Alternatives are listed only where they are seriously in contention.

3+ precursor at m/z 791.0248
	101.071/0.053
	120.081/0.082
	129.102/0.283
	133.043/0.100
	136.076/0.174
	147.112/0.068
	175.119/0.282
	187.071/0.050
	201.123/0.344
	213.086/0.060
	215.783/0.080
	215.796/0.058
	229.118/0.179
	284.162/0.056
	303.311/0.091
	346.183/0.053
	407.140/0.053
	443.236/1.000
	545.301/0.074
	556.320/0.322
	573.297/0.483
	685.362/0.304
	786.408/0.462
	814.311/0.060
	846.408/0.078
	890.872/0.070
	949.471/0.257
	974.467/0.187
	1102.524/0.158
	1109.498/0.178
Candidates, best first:
1. DLTSRW[Oxidation]AQQC[Carbamidomethyl]C[Carbamidomethyl]YTEIPGGGR | medium
Neutral mass: 2370.053 Da
Explained peaks: Q immonium = 101.071 | C(cam) immonium = 133.043 | Y immonium = 136.076 | y1 = 175.119 | a2 = 201.123 | b2 = 229.118 | y4 = 346.183 | y5 = 443.236 | a5 = 545.301 | y6 = 556.320 | b5 = 573.297 | y7 = 685.362 | y8 = 786.408 | b7 = 846.408 | y15-H2O(2+) = 890.872 | y9 = 949.471 | b8 = 974.467 | b9 = 1102.524 | y10 = 1109.498

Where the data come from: The digesting enzyme was trypsin. The instrument used was Q Exactive HF.